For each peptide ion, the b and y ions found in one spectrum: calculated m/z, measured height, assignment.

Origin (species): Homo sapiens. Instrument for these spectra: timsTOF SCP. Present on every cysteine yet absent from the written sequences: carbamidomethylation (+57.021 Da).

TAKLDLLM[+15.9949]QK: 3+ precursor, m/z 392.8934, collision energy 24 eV
275.171 79 y2
414.271 62 b4
422.207 82 y3
502.794 100 y8^2
529.298 42 b5
535.291 64 y4
538.313 91 y9^2
642.382 41 b6
648.375 82 y5
763.402 68 y6

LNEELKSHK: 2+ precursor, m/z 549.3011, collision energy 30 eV
357.177 43 b3
371.204 100 y3
486.219 79 b4
499.299 86 y4
612.383 40 y5
727.398 50 b6
741.425 75 y6
814.430 57 b7
984.511 6 y8

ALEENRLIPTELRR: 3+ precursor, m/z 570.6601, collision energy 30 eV
357.182 64 b6^2
386.227 100 y6^2
444.304 38 y3
557.257 25 b5
713.358 77 b6
763.426 47 y12^2
771.447 18 y6
826.442 74 b7
939.526 40 b8
1266.669 20 b11

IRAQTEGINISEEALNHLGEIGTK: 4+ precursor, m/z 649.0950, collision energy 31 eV
248.160 45 y2
305.182 68 y3
341.230 17 b3
350.193 66 b6^2
359.211 72 y7^2
378.704 82 b7^2
418.266 52 y4
435.246 45 b8^2
469.288 45 b4
484.762 68 y9^2
492.267 67 b9^2
541.304 68 y10^2
547.309 33 y5
548.809 59 b10^2
570.336 37 b5
576.822 92 y11^2
592.325 53 b11^2
604.330 57 y6
641.344 64 y12^2
699.378 66 b6
705.865 94 y13^2
717.414 47 y7
749.381 100 y14^2
756.400 61 b7
805.923 75 y15^2
854.473 24 y8
862.944 56 y16^2
869.484 45 b8
870.450 32 b16^2
919.486 36 y17^2
938.979 35 b17^2
947.997 80 y18^2
968.516 31 y9
983.527 72 b9
1012.518 60 y19^2
1081.600 21 y10
1152.637 5 y11

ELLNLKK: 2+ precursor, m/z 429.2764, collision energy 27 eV
243.134 61 b2
275.208 45 y2
356.218 50 b3
388.292 24 y3
470.261 40 b4
502.335 100 y4
615.419 58 y5
711.440 49 b6
728.503 16 y6

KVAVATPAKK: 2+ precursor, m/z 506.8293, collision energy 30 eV
275.208 29 y2
299.208 36 b3
346.245 27 y3
443.298 100 y4
469.313 34 b5
544.345 4 y5
570.361 19 b6
615.382 43 y6
714.451 23 y7
738.451 19 b8
785.488 86 y8
866.546 27 b9
884.556 7 y9

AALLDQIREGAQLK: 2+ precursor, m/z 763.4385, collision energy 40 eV
256.166 86 b3
260.197 75 y2
369.250 77 b4
388.255 100 y3
516.314 54 y5
612.335 83 b6
725.419 41 b7
801.458 61 y7
881.520 53 b8
914.542 45 y8
1010.563 66 b9
1042.600 52 y9
1067.584 40 b10
1138.621 38 b11
1157.627 77 y10
1266.680 51 b12
1383.795 27 y12

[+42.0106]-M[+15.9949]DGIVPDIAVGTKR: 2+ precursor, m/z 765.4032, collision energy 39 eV
305.080 25 b2
362.102 75 b3
461.283 34 y4
475.186 69 b4
560.352 35 y5
574.254 58 b5
631.389 36 y6
744.473 18 y7
859.500 14 y8
956.552 100 y9
970.455 28 b9
1055.621 44 y10
1168.705 3 y11
1225.726 19 y12
1340.753 3 y13

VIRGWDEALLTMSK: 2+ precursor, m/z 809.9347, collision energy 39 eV
234.145 100 y2
365.185 38 y3
426.282 42 b4
466.233 47 y4
579.317 71 y5
692.401 29 y6
727.389 73 b6
763.438 31 y7
856.431 46 b7
892.481 42 y8
927.468 27 b8
1040.552 28 b9
1254.684 41 b11

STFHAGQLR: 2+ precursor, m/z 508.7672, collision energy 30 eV
288.203 30 y2
416.262 26 y3
473.214 42 b4
473.283 59 y4
544.251 3 b5
544.320 100 y5
601.273 24 b6
681.379 36 y6
729.331 16 b7
828.448 32 y7
842.416 33 b8

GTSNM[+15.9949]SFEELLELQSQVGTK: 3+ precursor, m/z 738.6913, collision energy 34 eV
374.203 97 y7^2
404.250 48 y4
430.745 100 y8^2
507.187 7 b5
532.309 63 y5
619.341 75 y6
747.400 57 y7
860.484 47 y8
989.526 46 y9
999.372 26 b9
1112.456 36 b10

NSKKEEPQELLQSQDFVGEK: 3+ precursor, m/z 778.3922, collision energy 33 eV
333.177 42 y3
432.245 27 y4
575.791 100 y10^2
648.843 88 b11^2
696.854 65 y12^2
716.357 47 b6
822.399 24 y7
1001.000 53 b17^2
1037.490 42 y9
1183.595 55 b10